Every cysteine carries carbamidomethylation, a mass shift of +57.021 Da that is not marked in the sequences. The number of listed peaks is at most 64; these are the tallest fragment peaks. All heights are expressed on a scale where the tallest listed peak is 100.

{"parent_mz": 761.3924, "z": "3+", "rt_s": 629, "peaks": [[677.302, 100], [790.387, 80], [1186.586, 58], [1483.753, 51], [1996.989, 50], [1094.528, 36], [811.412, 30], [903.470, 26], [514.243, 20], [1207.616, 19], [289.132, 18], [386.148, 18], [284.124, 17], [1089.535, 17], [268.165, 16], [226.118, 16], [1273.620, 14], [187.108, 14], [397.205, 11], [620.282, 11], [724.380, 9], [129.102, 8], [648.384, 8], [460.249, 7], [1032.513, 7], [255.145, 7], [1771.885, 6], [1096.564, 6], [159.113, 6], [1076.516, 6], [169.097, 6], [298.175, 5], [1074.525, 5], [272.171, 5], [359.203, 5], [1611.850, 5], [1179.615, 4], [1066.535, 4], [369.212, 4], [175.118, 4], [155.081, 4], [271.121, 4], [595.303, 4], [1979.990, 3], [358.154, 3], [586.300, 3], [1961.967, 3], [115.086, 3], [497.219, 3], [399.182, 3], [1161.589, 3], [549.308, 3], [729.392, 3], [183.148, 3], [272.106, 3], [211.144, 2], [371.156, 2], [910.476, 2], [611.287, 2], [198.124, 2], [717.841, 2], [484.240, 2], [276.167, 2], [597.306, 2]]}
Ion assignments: 175.12: y1 +R, 272.17: y2 +P, 359.20: y3 +S, 460.25: y4 +T, 620.28: y5 +C, 677.30: y6 +G, 790.39: y7 +L, 903.47: y8 +I, 1032.51: y9 +E, 1089.54: y10 +G, 1186.59: y11 +P, 1273.62: y12 +S, 1483.75: y14 +PL, 1611.85: y15 +K, 1771.89: y16 +C, 1996.99: y18 +PQ, 187.11: b2 +VS, 255.15: y2-NH3, 169.10: b2-H2O, 268.17: b3-H2O, 159.11: a2, 155.08: PG internal, 183.15: PL-CO internal, 198.12: PQ-CO internal, 211.14: PL internal, 226.12: PQ internal, 284.12: PGE internal, 289.13: CK internal, 298.18: PLS internal, 371.16: SPGE internal, 386.15: PQC internal, 397.21: PGEI internal, 514.24: PQCK internal, 724.38: PQCKPL internal
Top candidate: VSVPQCKPLSPGEILGCTSPR - confident
Mods: only the fixed ones
Calculated mass: 2281.1559 Da
Mass error: -0.2 ppm
Bond coverage: 17 of 20
Precursor neutral mass: 2281.155 Da

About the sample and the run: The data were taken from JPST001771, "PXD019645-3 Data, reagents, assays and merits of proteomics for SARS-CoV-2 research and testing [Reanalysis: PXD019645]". Conditions of this sample: material: cells. Digestion was done with trypsin. Spectra from Orbitrap Fusion Lumos.